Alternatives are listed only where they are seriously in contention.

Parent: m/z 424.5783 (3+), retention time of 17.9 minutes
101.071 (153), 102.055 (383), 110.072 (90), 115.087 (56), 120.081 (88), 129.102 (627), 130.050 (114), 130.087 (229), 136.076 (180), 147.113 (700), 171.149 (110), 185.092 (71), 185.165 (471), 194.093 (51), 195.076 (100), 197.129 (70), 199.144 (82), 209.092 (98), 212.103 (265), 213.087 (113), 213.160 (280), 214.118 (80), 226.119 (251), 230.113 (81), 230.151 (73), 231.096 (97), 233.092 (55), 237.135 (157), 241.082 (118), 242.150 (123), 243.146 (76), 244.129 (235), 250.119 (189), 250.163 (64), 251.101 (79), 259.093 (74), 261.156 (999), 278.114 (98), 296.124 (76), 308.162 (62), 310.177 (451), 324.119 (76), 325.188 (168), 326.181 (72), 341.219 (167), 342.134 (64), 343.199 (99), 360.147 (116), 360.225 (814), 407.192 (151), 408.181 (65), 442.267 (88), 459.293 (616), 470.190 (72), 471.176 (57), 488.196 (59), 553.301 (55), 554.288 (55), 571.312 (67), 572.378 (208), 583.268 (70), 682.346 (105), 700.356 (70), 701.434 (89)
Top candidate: VLQTEELVVNK (confidence 0.99)
PTMs: none
Elemental formula: C56H98N14O19
Calculated monoisotopic mass: 1270.7133 Da
Error: -0.2 ppm
Share of listed intensity explained: 70%
Taxon: Homo sapiens
Peptide ends: one end was not made by the enzyme
Assignments: 261.156 [y2]; 360.225 [y3]; 147.113 [y1]; 129.102 [y1-H2O]; 459.293 [y4]; 185.165 [a2]; 102.055 [immonium E]; 213.160 [b2]; 212.103 [int. QT-H2O]; 244.129 [y2-NH3]; 130.087 [y1-NH3]; 572.378 [y5]; 341.219 [b3]; 101.071 [immonium Q]; 242.150 [int. LQ]; 241.082 [int. EE-H2O]; 213.087 [int. TE-H2O]; 171.149 [int. VV-CO]; 682.346 [b6-H2O]; 343.199 [y3-NH3]; 231.096 [int. TE]; 442.267 [b4]; 199.144 [int. VV]; 230.113 [int. QT]; 214.118 [int. VN]; 243.146 [y2-H2O]; 259.093 [int. EE]; 230.151 [y4²⁺]; 700.356 [b6]; 571.312 [b5]; 488.196 [int. QTEE]; 554.288 [b5-NH3]; 553.301 [b5-H2O]

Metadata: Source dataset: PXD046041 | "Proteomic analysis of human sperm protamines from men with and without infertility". The sample originates from Homo sapiens. Hypotonic sperm lysis, reduction/alkylation, HCl acid extraction and TCA precipitation of protamines; SDS-PAGE protamine 1/2 bands digested with trypsin, chymotrypsin or elastase; nanoLC C18 30 min gradient, Orbitrap Fusion Lumos data-dependent MS/MS. Sample details: material: sperm; extract: acid-extracted protamines, gel bands of protamine 1 and 2. Peptides were produced with trypsin as the protease. Measurements were performed with Orbitrap Fusion Lumos as the instrument.